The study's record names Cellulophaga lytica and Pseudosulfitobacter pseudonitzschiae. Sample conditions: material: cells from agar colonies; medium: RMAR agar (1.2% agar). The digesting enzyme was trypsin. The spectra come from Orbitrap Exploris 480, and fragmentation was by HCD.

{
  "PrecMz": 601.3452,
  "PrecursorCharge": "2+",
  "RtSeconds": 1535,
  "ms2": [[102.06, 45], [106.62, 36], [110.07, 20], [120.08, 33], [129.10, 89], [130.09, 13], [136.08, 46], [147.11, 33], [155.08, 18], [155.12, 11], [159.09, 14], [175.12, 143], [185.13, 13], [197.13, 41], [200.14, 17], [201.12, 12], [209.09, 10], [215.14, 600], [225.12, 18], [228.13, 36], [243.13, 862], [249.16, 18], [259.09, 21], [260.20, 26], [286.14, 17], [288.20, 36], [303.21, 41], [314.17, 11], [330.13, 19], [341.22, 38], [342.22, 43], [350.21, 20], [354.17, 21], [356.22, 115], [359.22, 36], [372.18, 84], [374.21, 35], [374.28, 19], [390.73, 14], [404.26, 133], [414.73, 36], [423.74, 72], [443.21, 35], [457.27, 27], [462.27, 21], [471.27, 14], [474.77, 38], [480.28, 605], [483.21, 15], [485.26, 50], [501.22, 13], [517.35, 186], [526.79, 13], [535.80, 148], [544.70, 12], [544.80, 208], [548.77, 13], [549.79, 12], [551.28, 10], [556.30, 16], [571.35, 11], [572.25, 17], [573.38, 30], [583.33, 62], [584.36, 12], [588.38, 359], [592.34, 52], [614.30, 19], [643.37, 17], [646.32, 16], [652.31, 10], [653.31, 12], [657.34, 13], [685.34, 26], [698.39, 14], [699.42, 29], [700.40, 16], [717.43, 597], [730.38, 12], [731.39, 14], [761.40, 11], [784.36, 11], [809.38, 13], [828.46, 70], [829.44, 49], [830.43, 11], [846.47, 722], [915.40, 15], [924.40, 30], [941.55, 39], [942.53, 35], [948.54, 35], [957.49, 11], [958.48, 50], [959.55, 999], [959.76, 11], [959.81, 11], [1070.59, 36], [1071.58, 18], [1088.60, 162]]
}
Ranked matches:
#1 LELEEALTKR [0.99]
PTMs: none; Chemical formula: C52H92N14O18; Error: +3.7 ppm; Backbone bonds with an ion: 9 of 9; Protein: Glutamine--scyllo-inositol transaminase (Celly_3038, F0RDB3); Species: Cellulophaga lytica; Order not shown by the fragments: none
Annotated peaks: 175.12 y1 +R, 303.21 y2 +K, 404.26 y3 +T, 517.35 y4 +L, 588.38 y5 +A, 717.43 y6 +E, 359.22 y6++, 846.47 y7 +E, 423.74 y7++, 959.55 y8 +L, 480.28 y8++, 1088.60 y9 +E, 544.80 y9++, 243.13 b2 +LE, 356.22 b3 +L, 485.26 b4 +E, 614.30 b5 +E, 685.34 b6 +A, 571.35 y5-NH3, 699.42 y6-H2O, 700.40 y6-NH3, 350.21 y6-H2O++, 828.46 y7-H2O, 829.44 y7-NH3, 414.73 y7-H2O++, 942.53 y8-NH3, 471.27 y8-H2O++, 1070.59 y9-H2O, 1071.58 y9-NH3, 535.80 y9-H2O++, 225.12 b2-H2O, 215.14 a2, 457.27 a4, 657.34 a6, 592.34 prec-H2O++, 185.13 int. AL, 259.09 int. EE, 314.17 int. EAL, 330.13 int. EEA, 354.17 int. ELE-H2O, 372.18 int. ELE, 443.21 int. LEEA, 501.22 int. ELEE, 102.06 immonium E